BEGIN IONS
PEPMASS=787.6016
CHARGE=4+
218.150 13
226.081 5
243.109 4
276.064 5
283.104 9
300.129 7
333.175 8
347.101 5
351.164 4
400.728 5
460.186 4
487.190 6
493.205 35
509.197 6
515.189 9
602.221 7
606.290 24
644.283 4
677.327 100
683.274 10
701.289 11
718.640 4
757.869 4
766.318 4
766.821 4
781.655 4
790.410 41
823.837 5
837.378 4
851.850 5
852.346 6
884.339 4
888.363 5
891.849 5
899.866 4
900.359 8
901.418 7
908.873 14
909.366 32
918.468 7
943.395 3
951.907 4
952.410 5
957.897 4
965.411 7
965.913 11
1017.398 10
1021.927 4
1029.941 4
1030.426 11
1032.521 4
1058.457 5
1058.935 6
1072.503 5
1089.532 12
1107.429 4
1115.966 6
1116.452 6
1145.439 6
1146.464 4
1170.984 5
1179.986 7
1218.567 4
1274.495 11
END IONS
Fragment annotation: 218.15 y2; 333.18 y3; 493.21 y4; 606.29 y5; 677.33 y6; 790.41 y7; 918.47 y8; 1032.52 y9; 1089.53 y10; 1218.57 y11; 515.19 b4; 602.22 b5; 701.29 b6; 1017.40 b9; 509.20 b9^2+; 1145.44 b10; 1274.50 b11; 766.32 b13^2+; 851.85 b15^2+; 908.87 b16^2+; 965.41 b17^2+; 1029.94 b18^2+; 1058.46 b19^2+; 1072.50 y10-NH3; 683.27 b6-H2O; 884.34 b8-H2O; 899.87 b16-H2O^2+; 900.36 b16-NH3^2+; 1170.98 b21-NH3^2+; 487.19 a4; 243.11 int(NQ); 276.06 int(C[+57.0215]D); 300.13 int(GNQ); 347.10 int(C[+57.0215]DA); 460.19 int(AIC[+57.0215]D); 766.82 b13^2+ M+1; 852.35 b15^2+ M+1; 965.91 b17^2+ M+1
Possible sequences:
  N[+0.9840]DFHSVSNDQEKENGNLEGNQIAIC[+57.0215]DAK, near certain
Chemical formula: C128H199N39O52S | Calculated mass: 3146.3847 Da | Mass error: -2.4 ppm | Backbone bonds with an ion: 19 of 27 | Neutral mass: 3146.377 Da | Order taken from the database: N1-H4, S7-D9, K12-E13, N14-G15, A27-K28

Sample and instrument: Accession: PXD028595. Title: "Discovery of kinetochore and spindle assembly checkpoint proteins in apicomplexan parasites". The sample was obtained from Plasmodium berghei anka. Recorded for this sample: strain: ANKA; extract: immunoprecipitation (on-bead digest). Which instrument? Q Exactive HF.